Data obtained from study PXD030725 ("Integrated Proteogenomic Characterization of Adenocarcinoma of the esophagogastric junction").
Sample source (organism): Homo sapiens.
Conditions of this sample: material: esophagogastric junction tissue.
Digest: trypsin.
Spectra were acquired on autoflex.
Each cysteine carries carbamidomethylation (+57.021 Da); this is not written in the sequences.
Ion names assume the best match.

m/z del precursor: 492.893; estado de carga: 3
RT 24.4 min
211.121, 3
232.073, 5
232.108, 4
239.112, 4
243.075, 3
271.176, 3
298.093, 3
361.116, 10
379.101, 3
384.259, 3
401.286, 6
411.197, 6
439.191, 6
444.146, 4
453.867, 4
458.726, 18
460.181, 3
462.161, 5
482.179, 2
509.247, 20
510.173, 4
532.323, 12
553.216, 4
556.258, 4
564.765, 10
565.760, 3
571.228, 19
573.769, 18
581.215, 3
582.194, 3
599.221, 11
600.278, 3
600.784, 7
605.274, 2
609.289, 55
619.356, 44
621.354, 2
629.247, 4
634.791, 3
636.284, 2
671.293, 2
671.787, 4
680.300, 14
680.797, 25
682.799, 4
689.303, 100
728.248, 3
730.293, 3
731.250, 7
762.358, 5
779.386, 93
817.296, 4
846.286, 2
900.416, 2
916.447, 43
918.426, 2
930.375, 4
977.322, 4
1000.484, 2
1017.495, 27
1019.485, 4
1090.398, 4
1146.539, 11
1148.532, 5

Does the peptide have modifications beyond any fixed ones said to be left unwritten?
No, nothing to report.

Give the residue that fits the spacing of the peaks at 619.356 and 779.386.
The spacing comes out at 160.030. That corresponds to cysteine (C) with carbamidomethylation, residue mass 160.031.

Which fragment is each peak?
y3 (401.286); y4 (532.323); y5 (619.356); y6 (779.386); y7 (916.447); y7^2+ (458.726); y8 (1017.495); y8^2+ (509.247); y9 (1146.539); y9^2+ (573.769); y10^2+ (609.289); y11^2+ (689.303); b4 (460.181); y2-NH3 (271.176); y3-NH3 (384.259); y6-NH3 (762.358); y9-H2O^2+ (564.765); y10-H2O^2+ (600.278); y10-NH3^2+ (600.784); y11-H2O^2+ (680.300); y11-NH3^2+ (680.797); a2 (232.108); CA internal (232.073); TH internal (239.112); HC internal (298.093); CAE internal (361.116); AETH internal (439.191); CAET internal (462.161)

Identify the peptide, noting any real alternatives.
VCAETHCSMLLR, confident, 99%

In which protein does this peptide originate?
Mucin-6 (MUC6, Q6W4X9), residues 586 to 597.

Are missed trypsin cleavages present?
No missed sites.